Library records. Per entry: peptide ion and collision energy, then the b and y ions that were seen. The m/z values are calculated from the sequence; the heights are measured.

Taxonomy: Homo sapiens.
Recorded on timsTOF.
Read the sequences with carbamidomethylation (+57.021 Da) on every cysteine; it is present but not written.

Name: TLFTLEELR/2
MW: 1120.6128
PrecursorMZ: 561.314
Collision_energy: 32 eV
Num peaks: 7
288.203 36 y2
362.207 31 b3
417.246 40 y3
546.288 34 y4
659.372 100 y5
760.420 87 y6
907.488 40 y7

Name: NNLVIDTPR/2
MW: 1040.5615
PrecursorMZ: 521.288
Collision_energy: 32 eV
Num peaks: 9
229.093 88 b2
272.172 52 y2
342.177 85 b3
373.219 81 y3
488.246 66 y4
601.330 100 y5
700.399 64 y6
813.483 68 y7
927.526 61 y8

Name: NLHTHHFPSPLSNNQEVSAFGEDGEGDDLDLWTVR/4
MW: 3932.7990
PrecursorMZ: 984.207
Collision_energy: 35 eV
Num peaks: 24
375.235 30 y3
466.241 53 b4
536.260 39 b9 2+
561.314 85 y4
595.296 61 y10 2+
603.300 27 b5
641.328 39 b11 2+
659.817 47 y11 2+
674.398 43 y5
688.328 24 y12 2+
745.842 42 y13 2+
789.425 44 y6
838.874 35 y15 2+
902.509 28 y7
927.438 39 b16 2+
984.480 100 b8
1017.536 16 y8
1056.006 15 b19 2+
1129.541 42 b20 2+
1132.563 22 y9
1189.585 24 y10
1318.627 33 y11
1373.118 47 b25 2+
1375.649 21 y12

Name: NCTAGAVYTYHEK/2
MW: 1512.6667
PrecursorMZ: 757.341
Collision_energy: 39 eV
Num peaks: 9
376.129 100 b3
447.166 67 b4
576.278 45 y4
674.293 64 b7
840.389 69 y6
939.457 51 y7
1067.516 12 y9
1138.553 40 y10
1239.600 21 y11